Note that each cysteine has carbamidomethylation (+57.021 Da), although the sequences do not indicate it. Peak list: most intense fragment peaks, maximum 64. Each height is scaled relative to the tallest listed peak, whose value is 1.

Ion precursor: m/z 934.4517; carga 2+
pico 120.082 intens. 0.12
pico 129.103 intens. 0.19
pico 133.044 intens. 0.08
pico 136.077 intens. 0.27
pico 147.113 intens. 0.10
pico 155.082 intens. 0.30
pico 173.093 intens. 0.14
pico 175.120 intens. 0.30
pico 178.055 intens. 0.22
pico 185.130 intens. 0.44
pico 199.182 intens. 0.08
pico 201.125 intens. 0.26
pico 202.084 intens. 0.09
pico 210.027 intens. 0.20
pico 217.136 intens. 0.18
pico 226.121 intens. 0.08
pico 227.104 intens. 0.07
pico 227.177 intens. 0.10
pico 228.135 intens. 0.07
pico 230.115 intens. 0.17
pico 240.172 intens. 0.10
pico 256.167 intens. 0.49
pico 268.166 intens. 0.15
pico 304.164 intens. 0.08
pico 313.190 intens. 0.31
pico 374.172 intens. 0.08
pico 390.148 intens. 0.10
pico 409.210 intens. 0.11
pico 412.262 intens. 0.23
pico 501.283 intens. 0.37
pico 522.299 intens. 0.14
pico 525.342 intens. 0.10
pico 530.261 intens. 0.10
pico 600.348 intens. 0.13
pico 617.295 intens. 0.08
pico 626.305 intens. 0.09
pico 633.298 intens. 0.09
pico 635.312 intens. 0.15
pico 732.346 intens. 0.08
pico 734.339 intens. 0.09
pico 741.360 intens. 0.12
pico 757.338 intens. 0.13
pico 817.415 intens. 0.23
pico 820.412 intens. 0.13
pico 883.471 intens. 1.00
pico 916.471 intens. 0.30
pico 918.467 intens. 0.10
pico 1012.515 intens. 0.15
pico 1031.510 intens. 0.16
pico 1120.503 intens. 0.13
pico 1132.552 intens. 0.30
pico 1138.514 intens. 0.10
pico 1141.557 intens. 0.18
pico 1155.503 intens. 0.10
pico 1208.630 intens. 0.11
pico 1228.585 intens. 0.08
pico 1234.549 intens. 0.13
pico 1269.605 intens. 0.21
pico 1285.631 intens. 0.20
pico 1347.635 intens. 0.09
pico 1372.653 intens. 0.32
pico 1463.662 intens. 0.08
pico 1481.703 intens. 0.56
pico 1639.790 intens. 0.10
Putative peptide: LAAMPDHTDVSLSPEER [90%]
Mods: none | Chemical formula: C78H126N22O29S | Theoretical neutral mass: 1866.8782 Da | Precursor error: +5.7 ppm | Explained intensity: 34% | Cleavages seen: 13 of 16 | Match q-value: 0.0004 | From protein: AMSH-like protease (STAMBPL1, Q96FJ0) | Residues: 13-29 | Organism: Homo sapiens | Observed mass: 1866.889 Da | Order not shown by the fragments: L1-A2, P5-D6, P14-E15
Peak assignments:
175.120  y1
304.164  y2
530.261  y4
617.295  y5
817.415  y7
916.471  y8
1031.510  y9
1132.552  y10
1269.605  y11
635.312  y11++
1481.703  y13
741.360  y13++
185.130  b2
256.167  b3
1138.514  b11
626.305  b12++
1463.662  y13-H2O
732.346  y13-H2O++
1120.503  b11-H2O

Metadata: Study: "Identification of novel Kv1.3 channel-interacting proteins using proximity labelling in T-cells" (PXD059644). The biological material was derived from Homo sapiens. Conditions of this sample: strain: Jurkat clone E6-1; material: cells; medium: RPMI-1640 with 10% FBS. The digest was prepared with trypsin. Which instrument? Q Exactive. These are deconvoluted peaks, so an ion of higher charge, the precursor included, can appear at its 1+ m/z.